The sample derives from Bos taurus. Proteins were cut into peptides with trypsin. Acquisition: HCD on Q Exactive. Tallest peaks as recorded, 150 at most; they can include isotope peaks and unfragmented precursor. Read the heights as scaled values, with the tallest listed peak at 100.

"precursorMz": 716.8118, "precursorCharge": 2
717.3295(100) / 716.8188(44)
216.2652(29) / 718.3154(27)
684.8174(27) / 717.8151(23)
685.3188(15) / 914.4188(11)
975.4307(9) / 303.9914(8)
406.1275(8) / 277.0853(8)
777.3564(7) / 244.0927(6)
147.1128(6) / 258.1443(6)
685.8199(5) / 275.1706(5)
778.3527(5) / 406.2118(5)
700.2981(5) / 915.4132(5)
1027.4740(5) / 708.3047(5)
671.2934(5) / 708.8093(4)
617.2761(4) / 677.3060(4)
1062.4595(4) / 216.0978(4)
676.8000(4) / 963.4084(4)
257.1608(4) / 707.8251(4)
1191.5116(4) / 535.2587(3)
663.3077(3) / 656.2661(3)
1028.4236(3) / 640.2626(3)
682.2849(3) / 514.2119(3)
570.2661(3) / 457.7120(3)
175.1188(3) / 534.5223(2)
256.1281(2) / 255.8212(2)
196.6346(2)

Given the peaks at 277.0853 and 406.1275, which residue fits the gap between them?
The gap equals 129.0422 and corresponds to glutamate (E), which has a residue mass of 129.0426.

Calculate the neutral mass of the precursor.
The expression (m/z − 1.00728) × 2 evaluates to 1431.609 Da.

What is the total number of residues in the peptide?
Residues: 11.

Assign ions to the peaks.
y1 +K (147.11); y2 +Q (275.17); y3 +M (406.21); y4 +E (535.26); y5 +Q (663.31); y6 +N (777.36); y7 +H (914.42); y7++ (457.71); b2 +M[+15.9949]E (277.09); b3 +E (406.13); b5 +LH (656.27); b8++ +NQE (514.21); y2-H2O (257.16); y2-NH3 (258.14); y9-NH3++ (570.27); prec-CH4SO++ (684.82); prec-NH3++ (708.30); prec++ (716.82); prec-CH4SO++ M+1 (685.32); prec-CH4SO++ M+2 (685.82); prec-NH3++ M+1 (708.81); y6 M+1 (778.35)

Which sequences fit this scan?
1) M[+15.9949]EELHNQEMQK: confident, 99%

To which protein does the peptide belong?
Splicing factor proline and glutamine rich (SFPQ, E1BQ37), residues 570 to 580.

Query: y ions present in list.
y1, y2, y3, y4, y5, y6 and y7.

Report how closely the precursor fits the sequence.
theoretical_mz=716.8134; error=-2.2 ppm.

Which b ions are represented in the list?
b2, b3, b5 and b8.